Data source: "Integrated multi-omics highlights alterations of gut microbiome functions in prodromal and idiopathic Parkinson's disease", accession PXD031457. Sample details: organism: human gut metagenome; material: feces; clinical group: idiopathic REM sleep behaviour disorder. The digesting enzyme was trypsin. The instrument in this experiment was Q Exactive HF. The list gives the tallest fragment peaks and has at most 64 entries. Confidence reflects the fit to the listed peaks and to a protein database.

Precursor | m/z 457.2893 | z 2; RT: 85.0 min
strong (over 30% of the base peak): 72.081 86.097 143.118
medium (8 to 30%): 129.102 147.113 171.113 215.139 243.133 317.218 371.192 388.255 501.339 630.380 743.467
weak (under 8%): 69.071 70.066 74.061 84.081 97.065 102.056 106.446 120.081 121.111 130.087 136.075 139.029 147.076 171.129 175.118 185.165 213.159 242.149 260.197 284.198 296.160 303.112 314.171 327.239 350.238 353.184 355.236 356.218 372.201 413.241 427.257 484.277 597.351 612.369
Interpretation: AVIELAGIK [99%]
Calculated monoisotopic mass: 912.5644 Da
Matched intensity: 92%
Measured neutral mass: 912.564 Da
Stretches of unproven order: A1-V2
Peak assignments: 72.08 -> immonium V | 84.08 -> immonium K-NH3 | 86.10 -> immonium L/I | 102.06 -> immonium E | 129.10 -> y(1)-H2O | 130.09 -> y(1)-NH3 | 143.12 -> a(2) | 147.11 -> y(1) | 171.11 -> b(2) | 185.17 -> int VI-CO | 213.16 -> int VI | 215.14 -> int IE-CO | 242.15 -> int LAG | 243.13 -> int IE | 260.20 -> y(2) | 284.20 -> b(3) | 296.16 -> int ELA-H2O | 314.17 -> int ELA | 317.22 -> y(3) | 355.24 -> int LAGI | 356.22 -> int IEL | 371.19 -> int ELAG | 388.26 -> y(4) | 413.24 -> b(4) | 427.26 -> int IELA | 501.34 -> y(5) | 612.37 -> y(6)-H2O | 630.38 -> y(6) | 743.47 -> y(7)